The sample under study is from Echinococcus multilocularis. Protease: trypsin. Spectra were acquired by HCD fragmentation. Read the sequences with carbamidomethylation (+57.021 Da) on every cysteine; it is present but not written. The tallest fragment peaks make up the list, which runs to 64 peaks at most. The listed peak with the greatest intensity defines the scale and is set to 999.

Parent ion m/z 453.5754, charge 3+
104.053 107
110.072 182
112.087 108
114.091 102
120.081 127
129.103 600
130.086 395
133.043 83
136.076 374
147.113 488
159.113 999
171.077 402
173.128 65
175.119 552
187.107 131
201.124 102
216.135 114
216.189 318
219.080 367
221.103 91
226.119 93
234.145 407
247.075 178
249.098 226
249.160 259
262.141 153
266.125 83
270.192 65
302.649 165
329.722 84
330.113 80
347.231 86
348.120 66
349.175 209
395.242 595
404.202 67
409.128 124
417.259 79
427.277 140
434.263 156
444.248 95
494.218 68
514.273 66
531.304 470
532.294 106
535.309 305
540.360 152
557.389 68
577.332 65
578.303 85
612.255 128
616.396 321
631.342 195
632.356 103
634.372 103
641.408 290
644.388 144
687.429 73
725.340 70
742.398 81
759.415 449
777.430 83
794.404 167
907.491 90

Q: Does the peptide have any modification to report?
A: No modifications to list.

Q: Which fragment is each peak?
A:
147.113	y1
234.145	y2
347.231	y3
434.263	y4
535.309	y5
634.372	y6
907.491	y8
187.107	b2
612.255	b5
725.340	b6
129.103	y1-H2O
130.086	y1-NH3
216.135	y2-H2O
159.113	a2
110.072	immonium H
133.043	immonium C(cam)

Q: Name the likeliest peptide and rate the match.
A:
1. SVQHCIVTSLSK - 0.99

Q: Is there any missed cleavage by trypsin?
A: No missed sites.